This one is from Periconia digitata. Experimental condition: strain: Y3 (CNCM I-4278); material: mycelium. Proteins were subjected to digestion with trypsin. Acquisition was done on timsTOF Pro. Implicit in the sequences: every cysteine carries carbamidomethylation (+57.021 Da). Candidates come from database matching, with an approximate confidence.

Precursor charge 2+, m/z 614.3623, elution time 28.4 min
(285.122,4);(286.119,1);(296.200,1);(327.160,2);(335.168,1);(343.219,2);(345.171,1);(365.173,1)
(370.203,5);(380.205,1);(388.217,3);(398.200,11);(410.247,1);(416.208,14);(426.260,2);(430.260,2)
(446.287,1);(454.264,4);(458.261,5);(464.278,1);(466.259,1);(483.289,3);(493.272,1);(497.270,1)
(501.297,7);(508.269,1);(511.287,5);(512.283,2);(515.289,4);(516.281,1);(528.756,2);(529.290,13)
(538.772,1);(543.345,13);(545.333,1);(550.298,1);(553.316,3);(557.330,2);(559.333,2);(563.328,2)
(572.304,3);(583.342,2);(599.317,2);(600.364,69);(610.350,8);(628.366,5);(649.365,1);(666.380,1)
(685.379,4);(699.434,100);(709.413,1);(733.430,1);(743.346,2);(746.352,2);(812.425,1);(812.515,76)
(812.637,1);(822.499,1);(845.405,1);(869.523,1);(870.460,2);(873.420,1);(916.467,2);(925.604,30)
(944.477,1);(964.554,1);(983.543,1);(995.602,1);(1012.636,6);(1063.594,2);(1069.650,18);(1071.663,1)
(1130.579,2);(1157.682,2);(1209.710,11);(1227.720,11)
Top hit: ASGSLIVGPSIVK
Reliability: 99%
Other candidates: none in contention
Elemental formula: C55H98N14O17 | Calculated monoisotopic mass: 1226.7234 Da | Cleavages seen: 8 of 12 | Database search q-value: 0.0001
Ion assignments: y4 446.287 | y5 +P 543.345 | y6 +G 600.364 | y7 +V 699.434 | y8 +I 812.515 | y9 +L 925.604 | y10 +S 1012.636 | y11 +G 1069.650 | b5 416.208 | b6 +I 529.290 | b7 +V 628.366 | b8 +G 685.379 | y6-NH3 583.342 | y10-NH3 995.602 | b5-H2O 398.200 | b6-H2O 511.287 | b7-H2O 610.350 | b12-H2O 1063.594 | a5 388.217 | a6 501.297 | prec 1227.720 | internal SGSL 345.171